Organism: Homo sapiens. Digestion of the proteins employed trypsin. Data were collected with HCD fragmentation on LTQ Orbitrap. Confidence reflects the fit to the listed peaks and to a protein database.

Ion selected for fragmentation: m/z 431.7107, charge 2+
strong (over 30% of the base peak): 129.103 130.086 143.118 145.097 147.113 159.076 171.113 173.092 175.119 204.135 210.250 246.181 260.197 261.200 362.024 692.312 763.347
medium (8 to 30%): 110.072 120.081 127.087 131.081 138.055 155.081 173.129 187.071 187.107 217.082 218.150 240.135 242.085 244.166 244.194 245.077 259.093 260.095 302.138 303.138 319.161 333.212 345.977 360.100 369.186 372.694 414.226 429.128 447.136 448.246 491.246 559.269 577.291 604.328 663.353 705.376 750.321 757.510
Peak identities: 147.113 is y1; 246.181 is y2; 333.212 is y3; 448.246 is y4; 577.291 is y5; 692.312 is y6; 763.347 is y7; 171.113 is b2; 129.103 is y1-H2O; 130.086 is y1-NH3; 559.269 is y5-H2O; 143.118 is a2; 302.138 is internal DSV; 447.136 is internal DEDS
Proposed sequence: VADEDSVK
ID confidence: high, 99%
Modifications: none
Elemental formula: C35H59N9O16
Calculated mass: 861.4080 Da
Precursor mass error: -1.3 ppm
Share of listed intensity explained: 40%
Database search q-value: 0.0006
Protein match: Terminal nucleotidyltransferase 4B (TENT4B, Q8NDF8)
Order not fixed by the main ion series: none